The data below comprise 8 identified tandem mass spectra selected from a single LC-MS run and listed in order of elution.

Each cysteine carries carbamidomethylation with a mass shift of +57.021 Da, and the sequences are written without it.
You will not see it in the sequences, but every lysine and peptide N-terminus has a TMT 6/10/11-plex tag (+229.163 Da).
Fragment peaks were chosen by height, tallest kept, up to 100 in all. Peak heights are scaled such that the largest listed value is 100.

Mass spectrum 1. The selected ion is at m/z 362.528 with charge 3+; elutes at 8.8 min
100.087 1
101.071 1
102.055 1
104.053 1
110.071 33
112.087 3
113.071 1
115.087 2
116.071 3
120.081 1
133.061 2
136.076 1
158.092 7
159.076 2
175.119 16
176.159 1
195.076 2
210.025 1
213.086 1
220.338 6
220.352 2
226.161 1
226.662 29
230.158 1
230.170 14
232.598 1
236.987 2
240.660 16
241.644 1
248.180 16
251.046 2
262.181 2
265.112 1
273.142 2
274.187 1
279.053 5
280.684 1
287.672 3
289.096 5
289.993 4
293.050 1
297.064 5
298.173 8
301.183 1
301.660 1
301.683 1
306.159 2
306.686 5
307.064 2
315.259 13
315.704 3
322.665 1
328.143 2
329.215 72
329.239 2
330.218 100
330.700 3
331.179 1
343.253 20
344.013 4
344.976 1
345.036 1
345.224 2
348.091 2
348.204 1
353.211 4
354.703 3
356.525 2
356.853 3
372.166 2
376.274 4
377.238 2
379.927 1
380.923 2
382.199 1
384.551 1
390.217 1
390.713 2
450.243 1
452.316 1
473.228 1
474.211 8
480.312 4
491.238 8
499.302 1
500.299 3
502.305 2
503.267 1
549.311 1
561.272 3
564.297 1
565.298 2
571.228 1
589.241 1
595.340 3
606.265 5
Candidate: LHDQGMR
Match confidence: highly likely, 95%
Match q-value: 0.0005
Interpreted peaks:
101.071 → imm Q
104.053 → imm M
110.071 → imm H
112.087 → imm R-17
158.092 → y(1)-17
175.119 → y(1)
230.170 → tag ion
240.660 → b(2)^2
298.173 → b(3)^2
306.159 → y(2)
315.259 → a(1)
343.253 → b(1)
356.525 → precursor-18^3
356.853 → precursor-17^3
372.166 → y(6)^2
382.199 → b(5)-17^2
390.713 → b(5)^2
452.316 → a(2)
473.228 → y(4)-18
474.211 → y(4)-17
480.312 → b(2)
491.238 → y(4)
589.241 → y(5)-17
595.340 → b(3)
606.265 → y(5)

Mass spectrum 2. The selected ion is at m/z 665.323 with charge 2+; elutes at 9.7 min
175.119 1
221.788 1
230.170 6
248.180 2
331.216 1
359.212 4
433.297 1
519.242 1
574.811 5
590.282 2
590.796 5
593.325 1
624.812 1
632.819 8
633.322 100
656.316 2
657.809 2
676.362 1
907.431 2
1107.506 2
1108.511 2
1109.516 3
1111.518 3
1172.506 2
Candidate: ECAM(+15.99)CGK
Match confidence: highly likely, 90%
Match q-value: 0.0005
Interpreted peaks:
230.170 → tag ion
331.216 → a(1)
359.212 → b(1)
433.297 → y(2)
519.242 → b(2)
590.282 → b(3)
593.325 → y(3)
633.322 → precursor-64^2
656.316 → precursor-18^2
676.362 → y(4)-64
907.431 → y(6)-64

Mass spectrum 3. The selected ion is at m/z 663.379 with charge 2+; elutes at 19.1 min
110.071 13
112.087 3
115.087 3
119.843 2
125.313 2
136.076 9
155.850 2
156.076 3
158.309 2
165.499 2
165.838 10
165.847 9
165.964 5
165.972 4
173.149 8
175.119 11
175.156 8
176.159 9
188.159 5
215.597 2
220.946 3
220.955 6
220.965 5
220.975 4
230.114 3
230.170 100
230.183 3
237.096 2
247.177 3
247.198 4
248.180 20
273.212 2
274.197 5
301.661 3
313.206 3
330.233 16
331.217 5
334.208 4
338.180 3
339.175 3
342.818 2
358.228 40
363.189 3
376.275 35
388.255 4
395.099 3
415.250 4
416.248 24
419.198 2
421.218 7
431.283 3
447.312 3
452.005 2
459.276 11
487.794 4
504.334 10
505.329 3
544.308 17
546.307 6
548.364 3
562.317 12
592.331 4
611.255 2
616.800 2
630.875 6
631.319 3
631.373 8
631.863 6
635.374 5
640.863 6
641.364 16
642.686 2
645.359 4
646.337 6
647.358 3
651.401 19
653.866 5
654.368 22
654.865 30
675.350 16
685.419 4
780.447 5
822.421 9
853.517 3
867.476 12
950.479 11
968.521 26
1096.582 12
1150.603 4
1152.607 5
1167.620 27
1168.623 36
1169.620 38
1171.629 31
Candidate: QTSEFQK
Match confidence: almost certain, 99%
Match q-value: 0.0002
From protein: Crp/Fnr family transcriptional regulator (DQK91_04920, A0A6P1ZJV6)
Interpreted peaks:
230.170 → tag ion
330.233 → a(1)
358.228 → b(1)
376.275 → y(1)
431.283 → a(2)
459.276 → b(2)
504.334 → y(2)
546.307 → b(3)
647.358 → a(4)
651.401 → y(3)
654.368 → precursor-18^2
654.865 → precursor-17^2
675.350 → b(4)
780.447 → y(4)
822.421 → b(5)
867.476 → y(5)
950.479 → b(6)
968.521 → y(6)

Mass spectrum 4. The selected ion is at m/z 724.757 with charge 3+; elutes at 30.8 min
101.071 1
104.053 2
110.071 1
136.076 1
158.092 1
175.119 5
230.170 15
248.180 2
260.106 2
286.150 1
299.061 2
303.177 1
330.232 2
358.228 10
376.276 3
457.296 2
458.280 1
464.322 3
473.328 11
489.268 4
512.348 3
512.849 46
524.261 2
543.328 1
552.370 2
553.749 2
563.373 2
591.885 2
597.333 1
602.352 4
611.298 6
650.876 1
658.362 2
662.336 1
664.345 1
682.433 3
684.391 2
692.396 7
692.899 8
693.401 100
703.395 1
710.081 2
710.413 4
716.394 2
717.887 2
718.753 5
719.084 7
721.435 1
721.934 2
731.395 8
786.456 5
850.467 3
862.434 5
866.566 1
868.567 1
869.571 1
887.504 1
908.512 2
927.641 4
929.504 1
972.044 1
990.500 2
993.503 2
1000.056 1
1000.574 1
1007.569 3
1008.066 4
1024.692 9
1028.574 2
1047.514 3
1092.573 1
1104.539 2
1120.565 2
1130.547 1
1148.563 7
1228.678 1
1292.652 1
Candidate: QMIEMQGTPPKPK
Match confidence: almost certain, 99%
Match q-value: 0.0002
Interpreted peaks:
101.071 → imm Q
104.053 → imm M
230.170 → tag ion
330.232 → a(1)
358.228 → b(1)
376.276 → y(1)
464.322 → y(4)^2
473.328 → y(2)
489.268 → b(2)
512.849 → y(5)^2
552.370 → int PPK
563.373 → y(6)^2
591.885 → y(7)^2
602.352 → b(3)
718.753 → precursor-18^3
719.084 → precursor-17^3
721.435 → y(9)^2
721.934 → y(9)^2+i
731.395 → b(4)
850.467 → b(11)^2
862.434 → b(5)
927.641 → y(4)
990.500 → b(6)
1024.692 → y(5)
1047.514 → b(7)
1120.565 → a(8)
1130.547 → b(8)-18
1148.563 → b(8)
Likely interfering peptide: QVSLETLM(+15.99)QR [z=2] - y(1) 175.119, y(2) 303.177, b(2) 457.296, y(5) 664.345, b(5) 786.456, b(6) 887.504, y(8) 993.503, y(9) 1092.573

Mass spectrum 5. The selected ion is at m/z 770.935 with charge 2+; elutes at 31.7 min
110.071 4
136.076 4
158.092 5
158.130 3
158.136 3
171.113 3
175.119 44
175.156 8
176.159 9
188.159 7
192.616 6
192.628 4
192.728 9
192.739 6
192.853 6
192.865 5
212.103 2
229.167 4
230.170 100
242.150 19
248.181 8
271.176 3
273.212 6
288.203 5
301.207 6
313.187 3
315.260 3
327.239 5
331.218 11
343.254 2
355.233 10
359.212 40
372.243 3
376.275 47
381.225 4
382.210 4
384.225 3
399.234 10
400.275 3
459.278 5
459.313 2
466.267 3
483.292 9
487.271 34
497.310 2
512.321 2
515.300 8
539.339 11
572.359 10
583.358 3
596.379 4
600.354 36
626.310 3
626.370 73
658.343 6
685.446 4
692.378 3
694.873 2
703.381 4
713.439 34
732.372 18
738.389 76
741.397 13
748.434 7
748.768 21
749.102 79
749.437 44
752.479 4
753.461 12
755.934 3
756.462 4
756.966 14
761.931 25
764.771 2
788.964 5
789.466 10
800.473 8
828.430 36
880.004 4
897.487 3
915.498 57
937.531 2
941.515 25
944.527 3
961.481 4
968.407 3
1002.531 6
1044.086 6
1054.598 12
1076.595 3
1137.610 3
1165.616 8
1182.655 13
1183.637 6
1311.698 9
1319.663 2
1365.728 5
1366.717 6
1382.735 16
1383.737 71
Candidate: EQLLSDSYK
Match confidence: almost certain, 99%
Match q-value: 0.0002
From protein: Flagellar hook-associated protein 1 (flgK, A0A6P1ZI35)
Interpreted peaks:
136.076 → imm Y
230.170 → tag ion
331.218 → a(1)
355.233 → int QLL
359.212 → b(1)
376.275 → y(1)
459.278 → a(2)
487.271 → b(2)
539.339 → y(2)
572.359 → a(3)
600.354 → b(3)
626.370 → y(3)
685.446 → a(4)
713.439 → b(4)
741.397 → y(4)
761.931 → precursor-18^2
800.473 → b(5)
828.430 → y(5)
897.487 → b(6)-18
915.498 → b(6)
941.515 → y(6)
1002.531 → b(7)
1054.598 → y(7)
1182.655 → y(8)

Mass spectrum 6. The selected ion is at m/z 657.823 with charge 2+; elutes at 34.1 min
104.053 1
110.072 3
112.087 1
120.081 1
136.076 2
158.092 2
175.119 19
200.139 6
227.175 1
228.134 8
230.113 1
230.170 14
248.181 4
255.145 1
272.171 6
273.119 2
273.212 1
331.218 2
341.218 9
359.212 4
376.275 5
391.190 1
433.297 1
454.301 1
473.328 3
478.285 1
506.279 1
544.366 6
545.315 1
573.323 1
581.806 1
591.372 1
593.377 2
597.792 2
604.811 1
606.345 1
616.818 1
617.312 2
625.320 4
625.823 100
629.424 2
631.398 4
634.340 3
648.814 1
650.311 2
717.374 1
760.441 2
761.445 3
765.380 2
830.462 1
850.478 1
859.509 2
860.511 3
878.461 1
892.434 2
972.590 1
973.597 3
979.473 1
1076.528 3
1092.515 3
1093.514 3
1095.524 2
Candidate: EFQMIM(+15.99)DR
Match confidence: highly likely, 95%
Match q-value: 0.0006
From protein: Adenosylhomocysteinase (ahcY, A0A6P1ZNC1)
Interpreted peaks:
104.053 → imm M
112.087 → imm R-17
120.081 → imm F
158.092 → y(1)-17
175.119 → y(1)
230.170 → tag ion
273.119 → y(2)-17
331.218 → a(1)
359.212 → b(1)
478.285 → a(2)
506.279 → b(2)
606.345 → a(3)
617.312 → b(3)-17
625.823 → precursor-64^2
634.340 → b(3)
648.814 → precursor-18^2
765.380 → b(4)
878.461 → b(5)
892.434 → y(7)-64
1076.528 → b(7)-64

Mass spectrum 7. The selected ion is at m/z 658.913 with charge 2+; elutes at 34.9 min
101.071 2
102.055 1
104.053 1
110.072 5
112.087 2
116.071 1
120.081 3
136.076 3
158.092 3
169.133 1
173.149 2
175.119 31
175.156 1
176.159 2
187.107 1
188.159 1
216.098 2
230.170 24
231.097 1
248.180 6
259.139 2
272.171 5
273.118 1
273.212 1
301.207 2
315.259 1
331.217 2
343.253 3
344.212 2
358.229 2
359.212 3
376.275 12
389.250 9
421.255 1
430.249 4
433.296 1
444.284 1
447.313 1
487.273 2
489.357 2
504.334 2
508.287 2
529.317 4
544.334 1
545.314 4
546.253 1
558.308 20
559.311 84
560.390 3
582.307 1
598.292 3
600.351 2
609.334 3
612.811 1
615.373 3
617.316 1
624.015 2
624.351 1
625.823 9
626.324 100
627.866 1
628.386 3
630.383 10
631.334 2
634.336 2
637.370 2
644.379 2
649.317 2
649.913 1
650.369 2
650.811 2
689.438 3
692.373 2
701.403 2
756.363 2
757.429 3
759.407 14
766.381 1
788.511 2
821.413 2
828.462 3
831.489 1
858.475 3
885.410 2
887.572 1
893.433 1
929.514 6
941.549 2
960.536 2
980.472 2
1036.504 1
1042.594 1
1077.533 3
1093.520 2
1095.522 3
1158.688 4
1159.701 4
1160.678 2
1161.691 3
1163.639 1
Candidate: AEVVEAIK
Match confidence: highly likely, 90%
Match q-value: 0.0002
From protein: Large ribosomal subunit protein uL10 (rplJ, A0ABX6NLF8)
Interpreted peaks:
102.055 → imm E
230.170 → tag ion
273.212 → a(1)
301.207 → b(1)
376.275 → y(1)
430.249 → b(2)
489.357 → y(2)
529.317 → b(3)
560.390 → y(3)
628.386 → b(4)
649.913 → precursor-18^2
689.438 → y(4)
757.429 → b(5)
788.511 → y(5)
828.462 → b(6)
887.572 → y(6)
941.549 → b(7)
Likely interfering peptide: QEITLDLTR [z=2] - y(1) 175.119, y(3) 389.250, b(2) 487.273, b(3) 600.351, b(4) 701.403, y(7) 831.489, b(6) 929.514, y(8) 960.536, b(7) 1042.594

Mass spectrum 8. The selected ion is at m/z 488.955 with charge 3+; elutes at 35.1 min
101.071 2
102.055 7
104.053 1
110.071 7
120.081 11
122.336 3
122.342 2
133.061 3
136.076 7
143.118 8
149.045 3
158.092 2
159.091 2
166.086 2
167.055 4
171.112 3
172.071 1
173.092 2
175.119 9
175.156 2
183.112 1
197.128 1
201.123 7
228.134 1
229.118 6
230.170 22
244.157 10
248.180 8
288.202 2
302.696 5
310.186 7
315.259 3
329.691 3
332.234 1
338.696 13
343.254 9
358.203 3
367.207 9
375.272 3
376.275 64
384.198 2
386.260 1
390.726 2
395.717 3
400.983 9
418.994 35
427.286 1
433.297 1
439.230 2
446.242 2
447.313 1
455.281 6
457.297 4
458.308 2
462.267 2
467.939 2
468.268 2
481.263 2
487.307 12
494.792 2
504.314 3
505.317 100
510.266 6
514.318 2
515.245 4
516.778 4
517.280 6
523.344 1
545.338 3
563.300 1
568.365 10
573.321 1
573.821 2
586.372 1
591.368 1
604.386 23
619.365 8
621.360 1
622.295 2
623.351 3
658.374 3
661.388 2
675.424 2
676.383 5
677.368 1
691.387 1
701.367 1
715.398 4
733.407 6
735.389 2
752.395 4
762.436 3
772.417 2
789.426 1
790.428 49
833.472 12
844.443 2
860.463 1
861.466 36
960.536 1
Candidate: LFEGGGAVEK
Match confidence: almost certain, 99%
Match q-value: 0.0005
From protein: STAS domain-containing protein (DQK91_17855, A0A6P1ZG40)
Interpreted peaks:
102.055 → imm E
120.081 → imm F
143.118 → int AV-28
171.112 → int AV
172.071 → int GGG
201.123 → int VE-28
228.134 → int GAV
229.118 → int VE
230.170 → tag ion
244.157 → y(2)-18^2
302.696 → y(3)^2
315.259 → a(1)
343.254 → b(1)
376.275 → y(1)
487.307 → y(2)-18
505.317 → y(2)
586.372 → y(3)-18
591.368 → a(3)
604.386 → y(3)
619.365 → b(3)
658.374 → b(4)-18
675.424 → y(4)
676.383 → b(4)
715.398 → b(5)-18
733.407 → b(5)
762.436 → a(6)
772.417 → b(6)-18
790.428 → b(6)
833.472 → a(7)
861.466 → b(7)
960.536 → b(8)

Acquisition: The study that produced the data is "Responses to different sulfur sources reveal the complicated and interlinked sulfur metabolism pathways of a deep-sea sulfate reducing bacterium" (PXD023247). The specimen is from Oceanidesulfovibrio marinus. Conditions of this sample: run type: fraction series; strain: CS1; material: cells. Digest: trypsin. Peptides were fragmented with HCD and the spectra were recorded on Q Exactive Plus.